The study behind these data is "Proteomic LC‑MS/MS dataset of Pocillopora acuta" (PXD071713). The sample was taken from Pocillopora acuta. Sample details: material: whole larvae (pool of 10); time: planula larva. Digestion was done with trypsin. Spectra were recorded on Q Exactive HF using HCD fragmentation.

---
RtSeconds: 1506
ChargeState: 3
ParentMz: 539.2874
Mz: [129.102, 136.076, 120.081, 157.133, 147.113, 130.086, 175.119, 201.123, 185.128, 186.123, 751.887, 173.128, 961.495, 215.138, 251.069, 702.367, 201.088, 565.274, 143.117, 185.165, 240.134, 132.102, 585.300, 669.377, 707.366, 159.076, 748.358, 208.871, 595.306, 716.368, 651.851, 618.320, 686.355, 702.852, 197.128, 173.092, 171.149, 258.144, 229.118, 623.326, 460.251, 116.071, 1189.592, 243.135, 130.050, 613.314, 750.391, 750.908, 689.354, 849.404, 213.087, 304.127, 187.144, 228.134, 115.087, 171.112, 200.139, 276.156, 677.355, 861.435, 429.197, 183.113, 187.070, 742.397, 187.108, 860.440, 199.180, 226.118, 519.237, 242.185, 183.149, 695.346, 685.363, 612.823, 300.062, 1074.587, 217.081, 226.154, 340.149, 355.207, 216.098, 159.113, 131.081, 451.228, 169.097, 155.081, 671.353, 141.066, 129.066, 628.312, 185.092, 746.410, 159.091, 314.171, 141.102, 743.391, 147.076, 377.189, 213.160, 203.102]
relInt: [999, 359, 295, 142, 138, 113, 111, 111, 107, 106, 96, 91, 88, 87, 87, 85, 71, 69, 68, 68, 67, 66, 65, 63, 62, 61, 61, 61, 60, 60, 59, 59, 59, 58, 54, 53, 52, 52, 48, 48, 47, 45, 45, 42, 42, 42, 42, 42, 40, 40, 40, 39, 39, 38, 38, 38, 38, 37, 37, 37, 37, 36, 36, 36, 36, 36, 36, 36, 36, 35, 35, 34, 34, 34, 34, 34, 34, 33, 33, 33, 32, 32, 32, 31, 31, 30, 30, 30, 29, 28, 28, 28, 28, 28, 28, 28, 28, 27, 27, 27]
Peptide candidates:
1) IAELDITNKVNEEK (confidence 0.99)
Mods: none
Molecular formula: C69H118N18O26
Precursor mass error: -3.8 ppm
Matched intensity: 36%
Bond coverage: 13 of 13
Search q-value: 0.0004
Protein: Uncharacterized protein (pdam_00001018, A0A3M6T619)
Position in protein: 1580-1593
Neutral mass: 1614.840 Da
Peak labels: 129.102 y_1-H2O, 130.086 y_1-NH3, 147.113 y_1, 157.133 a_2, 185.128 b_2, 203.102 y_3 2+, 258.144 y_2-H2O, 276.156 y_2, 314.171 b_3, 519.237 y_4, 595.306 y_10 2+, 618.320 y_5, 651.851 y_11 2+, 707.366 y_12-H2O 2+, 716.368 y_12 2+, 746.410 y_6, 751.887 y_13 2+, 860.440 y_7, 861.435 y_7 M+1, 961.495 y_8, 1074.587 y_9, 1189.592 y_10